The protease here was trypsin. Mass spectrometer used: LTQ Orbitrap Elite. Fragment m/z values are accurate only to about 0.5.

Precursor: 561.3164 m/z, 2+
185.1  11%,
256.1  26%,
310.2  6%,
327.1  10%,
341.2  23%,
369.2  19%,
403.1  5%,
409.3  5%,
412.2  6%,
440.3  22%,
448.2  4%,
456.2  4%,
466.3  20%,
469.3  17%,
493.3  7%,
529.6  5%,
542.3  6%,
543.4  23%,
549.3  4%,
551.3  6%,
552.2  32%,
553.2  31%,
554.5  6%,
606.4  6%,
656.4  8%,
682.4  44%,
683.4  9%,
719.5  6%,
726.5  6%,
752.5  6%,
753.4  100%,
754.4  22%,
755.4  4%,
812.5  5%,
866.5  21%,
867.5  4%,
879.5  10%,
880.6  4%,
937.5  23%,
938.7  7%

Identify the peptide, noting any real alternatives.
1) LAAIAESGVER(+6.02) [0.99]

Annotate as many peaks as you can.
753.4 (y7); 682.4 (y6); 552.2 (precursor-H2O^2); 256.1 (b3); 937.5 (y9); 341.2 (a4); 440.3 (b5); 754.4 (y7 iso1); 866.5 (y8); 466.3 (y4); 369.2 (b4); 469.3 (y9^2); 185.1 (b2); 683.4 (y6 iso1); 656.4 (b7); 938.7 (y9 iso1); 412.2 (a5); 310.2 (y2); 551.3 (b6-H2O); 812.5 (b9); 409.3 (y3); 448.2 (y4-H2O); 867.5 (y8 iso1)

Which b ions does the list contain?
b2, b3, b4, b5, b7 and b9.

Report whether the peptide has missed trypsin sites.
None present.

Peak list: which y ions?
y2, y3, y4, y6, y7, y8 and y9.